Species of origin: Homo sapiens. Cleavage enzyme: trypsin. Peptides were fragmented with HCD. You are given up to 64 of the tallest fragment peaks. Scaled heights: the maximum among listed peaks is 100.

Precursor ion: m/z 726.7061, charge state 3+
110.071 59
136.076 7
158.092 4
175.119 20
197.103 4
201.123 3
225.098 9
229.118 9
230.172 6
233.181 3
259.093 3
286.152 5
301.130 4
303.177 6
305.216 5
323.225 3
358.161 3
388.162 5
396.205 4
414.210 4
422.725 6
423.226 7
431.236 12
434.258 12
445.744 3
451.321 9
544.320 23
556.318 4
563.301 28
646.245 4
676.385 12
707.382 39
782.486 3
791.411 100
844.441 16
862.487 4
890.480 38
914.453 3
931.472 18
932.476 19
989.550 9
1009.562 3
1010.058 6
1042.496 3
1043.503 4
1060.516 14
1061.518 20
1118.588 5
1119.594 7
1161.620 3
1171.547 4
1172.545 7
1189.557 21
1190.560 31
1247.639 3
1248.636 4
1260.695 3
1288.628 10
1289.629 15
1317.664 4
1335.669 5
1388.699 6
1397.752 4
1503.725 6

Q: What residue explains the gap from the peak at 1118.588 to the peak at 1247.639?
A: Taking the difference yields 129.051, in agreement with glutamate (E), residue mass 129.043.

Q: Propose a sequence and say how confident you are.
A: (+304.21)-EELDVVEESHYIQQR (99%)

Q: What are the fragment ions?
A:
ion	m/z
immonium H	110.07
immonium Y	136.08
y1-17	158.09
y1	175.12
internal SH-28	197.10
internal LD-28	201.12
internal SH	225.10
internal LD	229.12
internal EE	259.09
y2-17	286.15
internal HY	301.13
y2	303.18
whole tag	305.22
internal ELD	358.16
internal SHY	388.16
y3-17	414.21
y6^2+	422.73
y3	431.24
b1	434.26
y4	544.32
b2	563.30
b3	676.39
y5	707.38
b4	791.41
y6	844.44
a5	862.49
b5	890.48
y7-17	914.45
y7	931.47
y7 iso1	932.48
b6	989.55
y8-18	1042.50
y8-18 iso1	1043.50
y8	1060.52
b7	1118.59
b7 iso1	1119.59
y9-18	1171.55
y9	1189.56
y9 iso1	1190.56
b8	1247.64
b8 iso1	1248.64
y10	1288.63
y10 iso1	1289.63